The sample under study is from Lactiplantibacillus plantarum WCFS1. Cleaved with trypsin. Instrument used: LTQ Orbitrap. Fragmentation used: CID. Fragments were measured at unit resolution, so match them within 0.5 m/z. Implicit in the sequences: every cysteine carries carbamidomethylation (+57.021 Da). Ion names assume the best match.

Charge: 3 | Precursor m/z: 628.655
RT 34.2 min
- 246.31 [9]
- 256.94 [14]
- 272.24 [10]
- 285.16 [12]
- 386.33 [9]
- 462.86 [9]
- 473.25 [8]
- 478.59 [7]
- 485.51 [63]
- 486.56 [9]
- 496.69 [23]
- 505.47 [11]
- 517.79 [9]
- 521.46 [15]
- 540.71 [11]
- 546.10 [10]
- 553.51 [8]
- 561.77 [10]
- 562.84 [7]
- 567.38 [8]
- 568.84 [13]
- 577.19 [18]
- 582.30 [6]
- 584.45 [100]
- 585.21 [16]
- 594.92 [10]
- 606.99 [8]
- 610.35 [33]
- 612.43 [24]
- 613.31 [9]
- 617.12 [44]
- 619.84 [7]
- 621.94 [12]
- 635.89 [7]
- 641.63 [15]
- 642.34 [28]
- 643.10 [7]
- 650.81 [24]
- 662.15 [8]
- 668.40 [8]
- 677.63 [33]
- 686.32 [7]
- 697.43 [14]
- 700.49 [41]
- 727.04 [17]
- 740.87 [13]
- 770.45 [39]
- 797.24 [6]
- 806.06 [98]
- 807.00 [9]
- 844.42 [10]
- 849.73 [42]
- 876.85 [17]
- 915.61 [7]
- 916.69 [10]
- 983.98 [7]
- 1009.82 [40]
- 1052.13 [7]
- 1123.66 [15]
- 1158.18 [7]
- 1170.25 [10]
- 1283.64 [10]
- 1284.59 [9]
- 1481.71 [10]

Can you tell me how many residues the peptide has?
Residues: 17.

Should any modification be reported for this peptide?
No, none.

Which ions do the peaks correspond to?
272.24 (y2); 386.33 (y3); 584.45 (y5); 697.43 (y6); 844.42 (y7); 915.61 (y8); 677.63 (y12^2+); 727.04 (y13^2+); 770.45 (y14^2+); 806.06 (y15^2+); 849.73 (y16^2+); 650.81 (b12^2+); 700.49 (b13^2+); 567.38 (y5-NH3); 668.40 (y12-H2O^2+); 797.24 (y15-H2O^2+); 740.87 (b14-H2O^2+); 246.31 (a2); 485.51 (b9^2+ or y4)

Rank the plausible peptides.
WSASVEDHGAFLVVNPR
Probability correct: 0.99